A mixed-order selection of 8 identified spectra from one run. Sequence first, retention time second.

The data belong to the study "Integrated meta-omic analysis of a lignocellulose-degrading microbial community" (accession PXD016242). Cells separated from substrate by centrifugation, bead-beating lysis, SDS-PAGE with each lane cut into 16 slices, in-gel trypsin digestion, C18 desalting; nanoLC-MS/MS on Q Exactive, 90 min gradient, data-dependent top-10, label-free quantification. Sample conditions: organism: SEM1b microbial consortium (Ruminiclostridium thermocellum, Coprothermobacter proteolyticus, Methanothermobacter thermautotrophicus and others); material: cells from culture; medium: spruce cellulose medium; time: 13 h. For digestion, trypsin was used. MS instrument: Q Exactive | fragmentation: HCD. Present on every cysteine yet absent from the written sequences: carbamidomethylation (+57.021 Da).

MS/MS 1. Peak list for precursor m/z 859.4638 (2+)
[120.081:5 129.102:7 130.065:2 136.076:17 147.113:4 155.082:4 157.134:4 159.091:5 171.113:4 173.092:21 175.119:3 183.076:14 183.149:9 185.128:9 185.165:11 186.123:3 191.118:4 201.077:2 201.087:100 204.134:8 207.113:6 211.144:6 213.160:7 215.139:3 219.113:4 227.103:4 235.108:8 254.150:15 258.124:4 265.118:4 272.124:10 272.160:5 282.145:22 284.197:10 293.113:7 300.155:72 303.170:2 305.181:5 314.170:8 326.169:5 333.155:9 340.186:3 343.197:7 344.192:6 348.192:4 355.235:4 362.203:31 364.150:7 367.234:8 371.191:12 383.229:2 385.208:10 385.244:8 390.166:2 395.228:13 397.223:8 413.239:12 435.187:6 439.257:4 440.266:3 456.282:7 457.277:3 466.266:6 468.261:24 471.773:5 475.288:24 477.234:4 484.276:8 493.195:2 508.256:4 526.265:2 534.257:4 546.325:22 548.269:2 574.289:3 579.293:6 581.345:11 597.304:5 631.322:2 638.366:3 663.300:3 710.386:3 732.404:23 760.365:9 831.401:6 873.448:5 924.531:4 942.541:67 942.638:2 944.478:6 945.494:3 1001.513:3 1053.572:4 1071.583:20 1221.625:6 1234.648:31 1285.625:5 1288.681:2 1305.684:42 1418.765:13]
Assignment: EAVIAYEPIWAIGTGK
Chance of being right: 0.99
Alternative assignments: n/a
Fragment annotation: {"y1": 147.113, "y2": 204.134, "y3": 305.181, "y4": 362.203, "y5": 475.288, "y6": 546.325, "y7": 732.404, "y9": 942.541, "y9(2+)": 471.773, "y10": 1071.583, "y11": 1234.648, "y12": 1305.684, "y13": 1418.765, "b2": 201.087, "b3": 300.155, "b4": 413.239, "b5": 484.276, "y1-18": 129.102, "y2-18": 186.123, "y4-18": 344.192, "y5-18": 457.277, "y9-18": 924.531, "y10-18": 1053.572, "b2-18": 183.076, "b3-18": 282.145, "b4-18": 395.228, "b5-18": 466.266, "a2": 173.092, "a3": 272.160, "a4": 385.244, "a5": 456.282, "int IA-28": 157.134, "int AV": 171.113, "int PI-28": 183.149, "int IA": 185.128, "int VI-28": 185.165, "int AY-28": 207.113, "int PI": 211.144, "int VI": 213.160, "int EP": 227.103, "int AY": 235.108, "int WA": 258.124, "int YE-28": 265.118, "int AVI": 284.197, "int YE": 293.113, "int EPI": 340.186, "int AIGT": 343.197, "int IAY": 348.192, "int AVIA": 355.235, "int AYE": 364.150, "int YEP": 390.166, "int PIW": 397.223, "int PIWA": 468.261, "int IAYE": 477.234, "int EPIW": 526.265, "int PIWAI": 581.345, "int PIWAIG": 638.366, "imm. Y": 136.076, "imm. W": 159.091}
Eluted at 46.7 min

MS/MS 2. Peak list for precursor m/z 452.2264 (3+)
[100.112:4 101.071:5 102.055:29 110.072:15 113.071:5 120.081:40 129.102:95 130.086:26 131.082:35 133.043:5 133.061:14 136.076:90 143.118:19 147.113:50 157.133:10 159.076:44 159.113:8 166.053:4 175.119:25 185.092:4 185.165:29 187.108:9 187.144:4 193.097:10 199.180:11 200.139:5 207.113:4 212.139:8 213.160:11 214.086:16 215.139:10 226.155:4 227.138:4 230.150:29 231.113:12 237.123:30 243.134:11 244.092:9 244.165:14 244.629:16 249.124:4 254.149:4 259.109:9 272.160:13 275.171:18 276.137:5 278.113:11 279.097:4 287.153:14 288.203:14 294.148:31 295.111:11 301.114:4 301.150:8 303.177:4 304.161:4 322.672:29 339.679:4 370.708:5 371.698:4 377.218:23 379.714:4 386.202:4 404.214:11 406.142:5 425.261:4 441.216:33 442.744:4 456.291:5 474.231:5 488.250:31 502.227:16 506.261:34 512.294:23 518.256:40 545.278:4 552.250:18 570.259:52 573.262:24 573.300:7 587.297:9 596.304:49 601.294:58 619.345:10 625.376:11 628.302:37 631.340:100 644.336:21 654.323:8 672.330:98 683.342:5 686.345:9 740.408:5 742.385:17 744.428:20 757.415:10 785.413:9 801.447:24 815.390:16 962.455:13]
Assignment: VSREEAIEFM[+15.9949]K
Chance of being right: 0.99
Alternative assignments: n/a
Fragment annotation: {"y1": 147.113, "y2": 294.148, "y3": 441.216, "y4": 570.259, "y5": 683.342, "y10(2+)": 628.302, "b2": 187.108, "b5": 601.294, "b5(2+)": 301.150, "b6": 672.330, "b7": 785.413, "y1-18": 129.102, "y1-17": 130.086, "y2-64": 230.150, "y2-18": 276.137, "y3-64": 377.218, "y4-64": 506.261, "y4-18": 552.250, "y5-64": 619.345, "y10-64(2+)": 596.304, "b6-18": 654.323, "a2": 159.113, "a5": 573.300, "a6": 644.336, "a7": 757.415, "int SREE": 502.227, "imm. E": 102.055, "imm. F": 120.081}
Probably mixed in: TGILNEGAK (2+), giving b2 159.076, b3 272.160, y3 275.171, y4 404.214, y5 518.256, y6 631.340, y7 744.428, y8 801.447
Eluted at 13.4 min

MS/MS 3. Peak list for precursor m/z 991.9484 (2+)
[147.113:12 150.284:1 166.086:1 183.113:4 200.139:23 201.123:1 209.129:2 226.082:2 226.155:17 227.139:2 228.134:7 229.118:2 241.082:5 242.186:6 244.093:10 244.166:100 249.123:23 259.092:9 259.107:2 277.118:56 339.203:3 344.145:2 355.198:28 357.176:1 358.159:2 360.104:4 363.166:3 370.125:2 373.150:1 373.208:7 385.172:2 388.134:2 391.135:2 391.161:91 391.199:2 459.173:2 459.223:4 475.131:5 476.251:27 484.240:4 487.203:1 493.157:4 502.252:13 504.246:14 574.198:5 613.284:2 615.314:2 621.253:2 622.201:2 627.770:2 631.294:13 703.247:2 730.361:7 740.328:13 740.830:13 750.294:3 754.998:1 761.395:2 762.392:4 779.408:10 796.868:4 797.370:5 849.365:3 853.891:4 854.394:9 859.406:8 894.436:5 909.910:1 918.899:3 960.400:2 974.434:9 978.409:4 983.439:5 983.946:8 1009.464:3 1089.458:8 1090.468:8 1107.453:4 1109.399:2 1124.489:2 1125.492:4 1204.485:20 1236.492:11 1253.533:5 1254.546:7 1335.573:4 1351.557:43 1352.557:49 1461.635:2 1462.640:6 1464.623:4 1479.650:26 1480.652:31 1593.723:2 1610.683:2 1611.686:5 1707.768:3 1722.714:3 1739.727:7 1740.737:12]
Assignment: FENIKFDDDEVEEEPK
Chance of being right: 0.99
Alternative assignments: n/a
Fragment annotation: {"y1": 147.113, "y2": 244.166, "y3": 373.208, "y4": 502.252, "y5": 631.294, "y6": 730.361, "y7": 859.406, "y8": 974.434, "y9": 1089.458, "y10": 1204.485, "y11": 1351.557, "y12": 1479.650, "y12(2+)": 740.328, "y13(2+)": 796.868, "y14(2+)": 853.891, "b2": 277.118, "b3": 391.161, "b4": 504.246, "b6": 779.408, "b7": 894.436, "b8": 1009.464, "b9": 1124.489, "b10": 1253.533, "b13": 1610.683, "b14": 1739.727, "b15(2+)": 918.899, "y2-18": 226.155, "y2-17": 227.139, "y3-18": 355.198, "y4-18": 484.240, "y5-18": 613.284, "y12-18": 1461.635, "b2-18": 259.107, "b3-18": 373.150, "b5-17": 615.314, "b6-18": 761.395, "b9-17": 1107.453, "b11-17": 1335.573, "b12-17": 1464.623, "b14-17": 1722.714, "a2": 249.123, "a3": 363.166, "a4": 476.251, "precursor-17(2+)": 983.439, "int NI-28": 200.139, "int EV-28": 201.123, "int EN-18": 226.082, "int NI": 228.134, "int EV": 229.118, "int EE-18": 241.082, "int IK": 242.186, "int EN": 244.093, "int EE": 259.092, "int DEV": 344.145, "int ENI": 357.176, "int EVE": 358.159, "int DDE": 360.104, "int EEE-18": 370.125, "int EEE": 388.134, "int KFD": 391.199, "int DDEV": 459.173, "int DDDE": 475.131, "int EVEE": 487.203, "int FDDD": 493.157, "y12(2+) M+1": 740.830, "y13(2+) M+1": 797.370, "precursor-17(2+) M+1": 983.946, "y9 M+1": 1090.468, "b10 M+1": 1254.546, "y11 M+1": 1352.557, "y12 M+1": 1480.652, "b14 M+1": 1740.737}
Eluted at 21.7 min

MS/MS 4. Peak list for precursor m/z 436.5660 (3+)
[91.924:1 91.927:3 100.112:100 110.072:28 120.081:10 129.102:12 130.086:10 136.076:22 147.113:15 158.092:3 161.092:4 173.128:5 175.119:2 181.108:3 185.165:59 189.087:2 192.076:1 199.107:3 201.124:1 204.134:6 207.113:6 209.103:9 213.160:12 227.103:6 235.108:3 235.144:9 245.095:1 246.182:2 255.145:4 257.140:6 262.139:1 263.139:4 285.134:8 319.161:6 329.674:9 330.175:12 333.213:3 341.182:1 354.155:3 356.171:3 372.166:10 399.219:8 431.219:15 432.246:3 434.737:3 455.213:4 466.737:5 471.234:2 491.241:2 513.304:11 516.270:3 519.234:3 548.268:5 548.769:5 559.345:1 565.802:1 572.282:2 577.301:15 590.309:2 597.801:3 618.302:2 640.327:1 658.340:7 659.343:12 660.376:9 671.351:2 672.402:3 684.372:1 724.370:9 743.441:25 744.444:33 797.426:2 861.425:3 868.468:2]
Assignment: IVYAHFPM[+15.9949]SVK
Chance of being right: 0.99
Alternative assignments: n/a
Fragment annotation: {"y1": 147.113, "y2": 246.182, "y3": 333.213, "y5": 577.301, "y6": 724.370, "y7": 861.425, "y7(2+)": 431.219, "y8(2+)": 466.737, "y9(2+)": 548.268, "y10(2+)": 597.801, "b2": 213.160, "y1-18": 129.102, "y1-17": 130.086, "y5-64": 513.304, "y6-64": 660.376, "y7-64": 797.426, "y7-64(2+)": 399.219, "y8-64": 868.468, "y8-64(2+)": 434.737, "y9-64(2+)": 516.270, "y10-64(2+)": 565.802, "b10-18(2+)": 572.282, "a2": 185.165, "int AHF": 356.171, "int YAH": 372.166, "int VYAH": 471.234, "int YAHF": 519.234, "imm. H": 110.072, "imm. F": 120.081, "imm. Y": 136.076, "y9(2+) M+1": 548.769}
Eluted at 17.1 min

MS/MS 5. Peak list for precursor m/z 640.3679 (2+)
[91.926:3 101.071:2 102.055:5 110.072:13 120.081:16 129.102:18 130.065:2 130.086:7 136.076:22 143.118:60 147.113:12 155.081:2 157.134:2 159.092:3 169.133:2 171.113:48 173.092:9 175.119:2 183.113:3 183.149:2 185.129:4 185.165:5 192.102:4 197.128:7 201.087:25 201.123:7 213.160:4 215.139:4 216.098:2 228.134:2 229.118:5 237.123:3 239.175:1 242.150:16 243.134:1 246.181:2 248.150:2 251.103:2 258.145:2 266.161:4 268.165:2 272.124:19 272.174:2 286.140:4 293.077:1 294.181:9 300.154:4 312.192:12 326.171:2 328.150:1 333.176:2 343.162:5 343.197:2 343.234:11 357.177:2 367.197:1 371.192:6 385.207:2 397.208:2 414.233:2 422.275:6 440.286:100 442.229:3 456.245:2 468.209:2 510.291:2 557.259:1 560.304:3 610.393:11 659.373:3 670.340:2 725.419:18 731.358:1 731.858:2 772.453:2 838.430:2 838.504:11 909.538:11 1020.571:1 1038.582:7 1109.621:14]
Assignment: AVAEALDGLPPVK
Chance of being right: 0.99
Alternative assignments: n/a
Fragment annotation: {"y1": 147.113, "y2": 246.181, "y3": 343.234, "y4": 440.286, "y6": 610.393, "y7": 725.419, "y8": 838.504, "y9": 909.538, "y10": 1038.582, "y11": 1109.621, "b2": 171.113, "b3": 242.150, "b4": 371.192, "b5": 442.229, "b7": 670.340, "y1-18": 129.102, "y1-17": 130.086, "y4-18": 422.275, "y10-18": 1020.571, "a2": 143.118, "a4": 343.197, "a5": 414.233, "int AL-28": 157.134, "int PV-28": 169.133, "int AE-28": 173.092, "int AL": 185.129, "int PV": 197.128, "int AE": 201.087, "int LD-28": 201.123, "int LD": 229.118, "int GLP": 268.165, "int AEA": 272.124, "int LDG": 286.140, "int PPV": 294.181, "int VAE": 300.154, "int ALDG": 357.177, "int AEAL": 385.207, "imm. E": 102.055}
Eluted at 27.3 min

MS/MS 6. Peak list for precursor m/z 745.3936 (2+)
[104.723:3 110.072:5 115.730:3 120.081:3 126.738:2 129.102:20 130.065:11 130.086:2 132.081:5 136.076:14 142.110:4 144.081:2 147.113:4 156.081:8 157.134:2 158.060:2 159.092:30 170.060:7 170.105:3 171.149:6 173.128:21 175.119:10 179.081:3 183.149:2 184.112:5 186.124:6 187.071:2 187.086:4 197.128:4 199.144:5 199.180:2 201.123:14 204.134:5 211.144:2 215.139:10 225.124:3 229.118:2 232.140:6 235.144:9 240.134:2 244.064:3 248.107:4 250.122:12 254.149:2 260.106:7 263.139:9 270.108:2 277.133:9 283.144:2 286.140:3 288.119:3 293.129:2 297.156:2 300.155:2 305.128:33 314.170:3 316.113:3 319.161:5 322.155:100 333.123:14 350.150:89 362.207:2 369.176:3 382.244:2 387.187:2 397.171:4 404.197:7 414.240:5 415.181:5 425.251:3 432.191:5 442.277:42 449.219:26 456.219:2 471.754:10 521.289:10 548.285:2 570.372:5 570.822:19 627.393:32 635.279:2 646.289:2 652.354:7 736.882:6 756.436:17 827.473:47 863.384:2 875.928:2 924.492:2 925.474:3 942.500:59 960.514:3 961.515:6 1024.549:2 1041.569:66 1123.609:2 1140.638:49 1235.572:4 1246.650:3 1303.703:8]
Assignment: WYVVDAEGKPLGR
Chance of being right: 0.99
Alternative assignments: n/a
Fragment annotation: {"y1": 175.119, "y2": 232.140, "y4": 442.277, "y5": 570.372, "y6": 627.393, "y7": 756.436, "y8": 827.473, "y8(2+)": 414.240, "y9": 942.500, "y9(2+)": 471.754, "y10": 1041.569, "y10(2+)": 521.289, "y11": 1140.638, "y11(2+)": 570.822, "y12": 1303.703, "y12(2+)": 652.354, "b2": 350.150, "b3": 449.219, "b4": 548.285, "y4-17": 425.251, "y9-18": 924.492, "y9-17": 925.474, "y10-17": 1024.549, "y11-17": 1123.609, "a2": 322.155, "precursor-17(2+)": 736.882, "int VV-28": 171.149, "int PL-28": 183.149, "int GK": 186.124, "int DA": 187.071, "int VV": 199.144, "int PL": 211.144, "int YV-28": 235.144, "int YV": 263.139, "int VDA": 286.140, "int VVD": 314.170, "int DAE": 316.113, "int YVV": 362.207, "int VDAE": 415.181, "imm. Y": 136.076, "imm. W": 159.092}
Eluted at 22.3 min

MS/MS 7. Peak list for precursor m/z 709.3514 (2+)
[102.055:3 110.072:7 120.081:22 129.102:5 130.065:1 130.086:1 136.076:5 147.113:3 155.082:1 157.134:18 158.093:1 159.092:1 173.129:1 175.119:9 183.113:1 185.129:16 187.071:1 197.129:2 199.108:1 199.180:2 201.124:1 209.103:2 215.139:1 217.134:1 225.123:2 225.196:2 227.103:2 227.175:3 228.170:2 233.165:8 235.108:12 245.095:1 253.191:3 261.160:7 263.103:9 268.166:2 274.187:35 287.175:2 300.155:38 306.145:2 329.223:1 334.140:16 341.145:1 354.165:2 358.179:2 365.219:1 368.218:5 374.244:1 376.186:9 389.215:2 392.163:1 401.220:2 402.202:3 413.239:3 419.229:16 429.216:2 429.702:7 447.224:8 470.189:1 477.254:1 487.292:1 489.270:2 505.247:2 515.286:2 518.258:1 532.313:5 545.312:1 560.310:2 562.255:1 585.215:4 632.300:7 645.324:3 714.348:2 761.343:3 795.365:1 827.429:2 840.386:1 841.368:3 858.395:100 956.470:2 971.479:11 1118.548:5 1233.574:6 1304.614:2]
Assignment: LADFLPENEDVR
Chance of being right: 0.99
Alternative assignments: n/a
Fragment annotation: {"y1": 175.119, "y2": 274.187, "y3": 389.215, "y4": 518.258, "y5": 632.300, "y6": 761.343, "y7": 858.395, "y7(2+)": 429.702, "y8": 971.479, "y9": 1118.548, "y10": 1233.574, "y11": 1304.614, "b2": 185.129, "b3": 300.155, "b4": 447.224, "b5": 560.310, "y1-17": 158.093, "y7-18": 840.386, "y7-17": 841.368, "b4-18": 429.216, "a2": 157.134, "a4": 419.229, "a5": 532.313, "int AD": 187.071, "int PE-28": 199.108, "int PE": 227.103, "int FL-28": 233.165, "int DF-28": 235.108, "int FL": 261.160, "int DF": 263.103, "int ADF": 334.140, "int PEN": 341.145, "int DFL": 376.186, "int PENE": 470.189, "int PENED": 585.215, "imm. E": 102.055, "imm. F": 120.081}
Eluted at 28.5 min

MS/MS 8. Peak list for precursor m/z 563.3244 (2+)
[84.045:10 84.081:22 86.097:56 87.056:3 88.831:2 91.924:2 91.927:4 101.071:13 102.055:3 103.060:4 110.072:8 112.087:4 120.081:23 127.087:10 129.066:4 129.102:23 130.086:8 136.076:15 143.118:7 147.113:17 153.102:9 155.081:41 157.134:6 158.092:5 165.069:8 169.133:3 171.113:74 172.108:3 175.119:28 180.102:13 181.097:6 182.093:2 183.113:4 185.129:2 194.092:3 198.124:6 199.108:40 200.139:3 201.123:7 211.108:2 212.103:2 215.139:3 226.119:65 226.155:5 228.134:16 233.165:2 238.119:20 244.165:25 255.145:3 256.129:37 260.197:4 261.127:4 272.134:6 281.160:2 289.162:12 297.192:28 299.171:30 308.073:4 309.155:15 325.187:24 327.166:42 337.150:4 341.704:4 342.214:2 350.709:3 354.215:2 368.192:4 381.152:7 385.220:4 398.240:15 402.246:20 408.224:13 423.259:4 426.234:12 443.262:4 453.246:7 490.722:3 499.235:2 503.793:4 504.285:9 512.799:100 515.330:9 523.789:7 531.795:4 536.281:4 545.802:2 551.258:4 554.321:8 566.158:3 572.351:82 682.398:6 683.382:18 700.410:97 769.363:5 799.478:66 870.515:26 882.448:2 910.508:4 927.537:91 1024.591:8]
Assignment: TPGAVQGILNR
Chance of being right: 0.99
Alternative assignments: n/a
Fragment annotation: {"y1": 175.119, "y2": 289.162, "y3": 402.246, "y4": 515.330, "y5": 572.351, "y6": 700.410, "y6(2+)": 350.709, "y7": 799.478, "y8": 870.515, "y9": 927.537, "y10": 1024.591, "y10(2+)": 512.799, "b2": 199.108, "b3": 256.129, "b4": 327.166, "b5": 426.234, "y1-17": 158.092, "y2-17": 272.134, "y3-17": 385.220, "y6-17": 683.382, "y9-17": 910.508, "y10-17(2+)": 504.285, "b2-18": 181.097, "b3-18": 238.119, "b4-18": 309.155, "b5-18": 408.224, "b6-18": 536.281, "a2": 171.113, "a3": 228.134, "a4": 299.171, "a5": 398.240, "precursor-18(2+)": 554.321, "int PG-28": 127.087, "int GA": 129.066, "int PG": 155.081, "int PGA": 226.119, "int PGAV": 325.187, "int PGAVQ": 453.246, "imm. Q-17": 84.045, "imm. L/I": 86.097, "imm. N": 87.056, "imm. Q": 101.071, "imm. R-17": 112.087}
Eluted at 19.1 min